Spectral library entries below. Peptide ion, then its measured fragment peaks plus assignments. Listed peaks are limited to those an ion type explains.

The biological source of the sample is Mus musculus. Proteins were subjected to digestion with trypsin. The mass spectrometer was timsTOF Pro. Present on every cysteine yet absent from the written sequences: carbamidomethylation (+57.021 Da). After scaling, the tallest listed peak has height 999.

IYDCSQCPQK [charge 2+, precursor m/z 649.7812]
275.1760 81 y2+
372.2240 132 y3+
515.2330 108 y4-NH3+
532.2610 127 y4+
639.2360 168 b5+
747.3430 552 y6+
907.3760 478 y7+
1022.4030 999 y8+
1185.4470 94 y9+
Conf.: 99%

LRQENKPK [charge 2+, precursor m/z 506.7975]
244.1660 32 y2+
253.1670 11 b2-NH3+
497.7950 49 prec-H2O++
498.2880 79 prec-NH3++
527.2940 42 b4+
613.3420 15 a5+
641.3360 63 b5+
743.4000 11 y6+
752.4010 24 b6-NH3+
769.4300 385 b6+
849.4500 30 b7-NH3+
1012.5880 999 prec+
Conf.: 99%